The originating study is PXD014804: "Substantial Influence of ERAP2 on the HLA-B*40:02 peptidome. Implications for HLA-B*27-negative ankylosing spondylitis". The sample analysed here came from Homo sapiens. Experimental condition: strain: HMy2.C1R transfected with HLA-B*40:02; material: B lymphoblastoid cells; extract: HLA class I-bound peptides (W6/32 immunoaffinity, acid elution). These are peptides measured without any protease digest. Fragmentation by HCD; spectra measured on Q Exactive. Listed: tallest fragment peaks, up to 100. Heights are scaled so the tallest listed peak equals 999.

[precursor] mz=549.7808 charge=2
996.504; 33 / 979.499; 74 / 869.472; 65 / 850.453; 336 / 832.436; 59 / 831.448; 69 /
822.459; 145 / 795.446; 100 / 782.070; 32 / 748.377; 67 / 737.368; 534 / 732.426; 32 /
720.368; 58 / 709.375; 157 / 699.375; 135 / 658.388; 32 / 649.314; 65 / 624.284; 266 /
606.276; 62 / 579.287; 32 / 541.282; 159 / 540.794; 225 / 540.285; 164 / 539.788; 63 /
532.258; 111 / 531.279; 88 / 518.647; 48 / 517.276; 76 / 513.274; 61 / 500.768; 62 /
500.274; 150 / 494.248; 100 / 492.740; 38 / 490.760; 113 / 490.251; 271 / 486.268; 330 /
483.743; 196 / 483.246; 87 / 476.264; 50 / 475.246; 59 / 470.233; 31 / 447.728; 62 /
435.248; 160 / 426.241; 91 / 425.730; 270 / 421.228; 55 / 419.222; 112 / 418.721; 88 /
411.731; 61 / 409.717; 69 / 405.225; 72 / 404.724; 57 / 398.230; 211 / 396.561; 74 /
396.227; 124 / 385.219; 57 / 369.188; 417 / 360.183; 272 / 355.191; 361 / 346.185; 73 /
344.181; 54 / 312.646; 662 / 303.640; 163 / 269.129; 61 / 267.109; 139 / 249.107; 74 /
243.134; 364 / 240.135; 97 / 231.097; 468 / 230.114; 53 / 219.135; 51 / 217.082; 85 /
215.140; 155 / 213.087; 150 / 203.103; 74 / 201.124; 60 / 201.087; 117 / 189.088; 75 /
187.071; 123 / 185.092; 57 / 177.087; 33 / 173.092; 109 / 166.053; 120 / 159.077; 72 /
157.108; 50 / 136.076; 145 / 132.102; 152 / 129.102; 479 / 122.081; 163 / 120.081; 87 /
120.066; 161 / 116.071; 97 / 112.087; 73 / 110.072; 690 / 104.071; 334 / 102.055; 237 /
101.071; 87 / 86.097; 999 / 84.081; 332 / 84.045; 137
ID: REHNSILET
Conf.: near certain, 99%
Runners-up: none close
Monoisotopic mass: 1097.5465 Da | Matched intensity: 49% | Cleavages seen: 5 of 8 | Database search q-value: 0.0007 | From protein: Golgin subfamily A member 3 (GOLGA3, Q08378) | Position in protein: 1132-1140 | Species: Homo sapiens
Assignments: 84.05 [imm(E-H2O)], 86.10 [imm(L/I)], 102.06 [y1-H2O], 110.07 [imm(H)], 112.09 [imm(R-NH3)], 120.07 [y1], 201.12 [int SI], 215.14 [int LE-CO], 231.10 [y2-H2O], 243.13 [int LE], 249.11 [y2], 267.11 [int EH], 269.13 [b4(2+)], 303.64 [b5-H2O(2+)], 312.65 [b5(2+)], 344.18 [y3-H2O], 360.18 [b6-H2O(2+)], 369.19 [b6(2+)], 425.73 [b7(2+)], 490.25 [b8(2+)], 606.28 [b5-H2O], 624.28 [b5], 709.38 [a6], 737.37 [b6], 822.46 [a7], 832.44 [b7-H2O], 850.45 [b7], 979.50 [b8]